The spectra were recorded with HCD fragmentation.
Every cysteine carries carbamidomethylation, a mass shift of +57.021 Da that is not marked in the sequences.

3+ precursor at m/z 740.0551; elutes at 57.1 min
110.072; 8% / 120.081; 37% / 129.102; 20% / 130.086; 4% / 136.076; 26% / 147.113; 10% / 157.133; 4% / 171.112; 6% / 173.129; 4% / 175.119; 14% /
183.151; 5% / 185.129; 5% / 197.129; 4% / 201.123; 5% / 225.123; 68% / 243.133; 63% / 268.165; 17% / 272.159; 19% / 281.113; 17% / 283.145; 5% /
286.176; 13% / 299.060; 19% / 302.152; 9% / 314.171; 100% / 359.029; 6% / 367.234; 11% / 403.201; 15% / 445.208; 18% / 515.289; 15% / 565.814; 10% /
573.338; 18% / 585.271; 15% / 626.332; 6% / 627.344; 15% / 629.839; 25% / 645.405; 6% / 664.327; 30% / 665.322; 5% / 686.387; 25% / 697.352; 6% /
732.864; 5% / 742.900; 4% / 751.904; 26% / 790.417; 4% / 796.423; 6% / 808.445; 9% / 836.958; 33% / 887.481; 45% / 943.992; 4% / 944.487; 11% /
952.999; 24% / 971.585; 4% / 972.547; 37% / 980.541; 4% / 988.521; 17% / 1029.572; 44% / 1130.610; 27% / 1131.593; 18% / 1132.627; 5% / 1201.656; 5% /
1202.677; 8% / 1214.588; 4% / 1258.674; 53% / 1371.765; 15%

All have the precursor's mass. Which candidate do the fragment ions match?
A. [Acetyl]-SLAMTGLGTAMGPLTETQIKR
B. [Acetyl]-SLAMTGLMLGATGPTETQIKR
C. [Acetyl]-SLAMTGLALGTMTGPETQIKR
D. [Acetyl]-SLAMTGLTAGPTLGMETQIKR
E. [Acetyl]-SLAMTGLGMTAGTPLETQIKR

The answer is B. In terms of matched b and y ions, the counts are 11 for A, 21 for B, 13 for C, 11 for D and 11 for E.

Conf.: 0.99
Peak labels: int. LA-CO (157.133) | int. GL (171.112) | y_1+ (175.119) | int. LA (185.129) | b_2-H2O+ (225.123) | b_2+ (243.133) | int. TGL (272.159) | a_3+ (286.176) | int. GLM (302.152) | b_3+ (314.171) | int. MTGL (403.201) | b_4+ (445.208) | y_9++ (515.289) | y_10++ (565.814) | b_6-H2O+ (585.271) | y_12++ (629.839) | y_5+ (645.405) | y_13++ (686.387) | y_14-H2O++ (742.900) | y_14++ (751.904) | y_15++ (808.445) | y_16++ (836.958) | y_17++ (887.481) | y_18-H2O++ (943.992) | y_18-NH3++ (944.487) | y_18++ (952.999) | y_8+ (972.547) | y_19++ (988.521) | y_9+ (1029.572) | y_10+ (1130.610) | y_11+ (1201.656) | y_12+ (1258.674) | y_13+ (1371.765)